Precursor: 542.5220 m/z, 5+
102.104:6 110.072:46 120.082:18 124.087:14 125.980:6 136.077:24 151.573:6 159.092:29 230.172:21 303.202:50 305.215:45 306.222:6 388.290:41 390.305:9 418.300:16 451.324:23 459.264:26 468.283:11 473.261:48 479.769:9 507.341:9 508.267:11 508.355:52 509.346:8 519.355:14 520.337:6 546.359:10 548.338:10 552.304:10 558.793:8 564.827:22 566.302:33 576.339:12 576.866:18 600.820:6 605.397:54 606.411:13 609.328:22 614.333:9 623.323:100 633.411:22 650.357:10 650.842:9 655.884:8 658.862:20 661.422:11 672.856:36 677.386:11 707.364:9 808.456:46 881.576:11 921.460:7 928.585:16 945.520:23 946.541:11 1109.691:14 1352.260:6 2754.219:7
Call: [TMTpro]-LQFDHWNVVLDK[TMTpro]PGK[TMTpro]
How sure: 0.99
Theoretical neutral mass: 2707.5631 Da | Mass error: +3.9 ppm | Share of listed intensity explained: 57% | Backbone bonds with an ion: 12 of 14 | Protein match: Olfactory marker protein (Omp, Q64288) | Position in protein: 63-77 | Organism: Mus musculus
Peaks accounted for: imm(H) 110.072, imm(F) 120.082, imm(W) 159.092, y3 2+ 303.202, tag ion 305.215, a1 390.305, b1 418.300, y1 451.324, b5 2+ 473.261, y4 2+ 519.355, b2 546.359, internal-DK[TMTpro] 548.338, b6 2+ 566.302, y5 2+ 576.866, y3 605.397, b7 2+ 623.323, y6 2+ 633.411, internal-LDK[TMTpro] 661.422, b8 2+ 672.856, b4 808.456, b5 945.520

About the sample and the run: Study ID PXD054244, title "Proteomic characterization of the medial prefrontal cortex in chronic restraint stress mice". Origin (species): Mus musculus. Experimental condition: material: medial prefrontal cortex. enzyme=trypsin. Analysis was carried out on Orbitrap Fusion Lumos.